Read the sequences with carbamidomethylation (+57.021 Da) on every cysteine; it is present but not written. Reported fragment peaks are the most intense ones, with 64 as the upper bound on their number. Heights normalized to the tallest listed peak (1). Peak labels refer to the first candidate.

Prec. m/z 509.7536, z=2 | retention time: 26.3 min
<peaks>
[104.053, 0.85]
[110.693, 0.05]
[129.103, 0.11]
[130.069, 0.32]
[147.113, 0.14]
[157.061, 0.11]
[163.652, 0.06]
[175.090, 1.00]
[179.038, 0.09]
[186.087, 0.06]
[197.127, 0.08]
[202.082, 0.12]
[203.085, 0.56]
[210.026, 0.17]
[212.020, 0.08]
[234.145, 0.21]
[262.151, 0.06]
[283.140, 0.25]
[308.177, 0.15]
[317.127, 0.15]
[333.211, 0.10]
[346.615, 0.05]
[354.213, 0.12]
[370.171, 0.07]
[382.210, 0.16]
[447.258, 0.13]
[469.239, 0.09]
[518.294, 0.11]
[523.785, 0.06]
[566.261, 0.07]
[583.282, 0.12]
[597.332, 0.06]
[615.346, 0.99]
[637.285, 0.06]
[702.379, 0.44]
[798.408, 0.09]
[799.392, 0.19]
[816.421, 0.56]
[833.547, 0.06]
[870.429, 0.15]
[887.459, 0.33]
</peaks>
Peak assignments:
147.11 → y1 +K
234.15 → y2 +S
333.21 → y3 +V
447.26 → y4 +N
518.29 → y5 +A
615.35 → y6 +P
308.18 → y6++
702.38 → y7 +S
816.42 → y8 +N
887.46 → y9 +A
203.09 → b2 +MA
317.13 → b3 +N
129.10 → y1-H2O
597.33 → y6-H2O
798.41 → y8-H2O
799.39 → y8-NH3
870.43 → y9-NH3
175.09 → a2
186.09 → internal-AN
202.08 → internal-NS
283.14 → internal-PAN
370.17 → internal-ANSP
382.21 → internal-PANV
469.24 → internal-PANVS
104.05 → immonium M
Best candidate: MANSPANVSK, probability 99%
Mods: none; Formula: C41H71N13O15S; Calculated monoisotopic mass: 1017.4913 Da; Mass error: +1.3 ppm; Explained intensity: 82%; Neutral mass: 1017.493 Da; Residues whose order the peaks leave open: none

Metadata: The digest was prepared with trypsin. Instrument: Q Exactive, HCD.